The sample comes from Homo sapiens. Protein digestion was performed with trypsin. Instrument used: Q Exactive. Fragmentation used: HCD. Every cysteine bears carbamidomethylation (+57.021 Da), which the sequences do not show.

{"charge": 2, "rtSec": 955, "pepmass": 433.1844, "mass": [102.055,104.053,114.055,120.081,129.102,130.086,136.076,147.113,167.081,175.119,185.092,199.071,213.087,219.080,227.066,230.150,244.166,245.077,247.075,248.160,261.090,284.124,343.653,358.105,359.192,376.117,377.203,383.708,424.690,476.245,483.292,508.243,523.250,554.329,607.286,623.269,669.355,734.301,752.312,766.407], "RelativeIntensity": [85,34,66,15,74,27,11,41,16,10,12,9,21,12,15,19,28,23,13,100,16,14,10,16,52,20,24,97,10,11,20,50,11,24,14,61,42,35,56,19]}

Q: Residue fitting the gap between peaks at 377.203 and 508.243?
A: The step is 131.040; methionine (M) has residue mass 131.040 and matches it.

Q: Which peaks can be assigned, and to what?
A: [(102.06, "E immonium"), (104.05, "M immonium"), (114.06, "b(1)"), (129.10, "y(1)-H2O"), (130.09, "y(1)-NH3"), (147.11, "y(1)"), (219.08, "internal-DM-CO"), (227.07, "internal-ED-H2O"), (230.15, "y(2)-H2O"), (245.08, "internal-ED"), (247.08, "internal-DM"), (248.16, "y(2)"), (261.09, "internal-ME"), (358.11, "internal-EDM-H2O"), (359.19, "y(3)-H2O"), (376.12, "internal-EDM"), (377.20, "y(3)"), (508.24, "y(4)"), (623.27, "y(5)"), (734.30, "y(6)-H2O"), (752.31, "y(6)")]

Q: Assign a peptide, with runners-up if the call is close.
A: [+42.0106]-AEDMETK [0.99]

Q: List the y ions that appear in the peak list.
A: y1, y2, y3, y4, y5 and y6.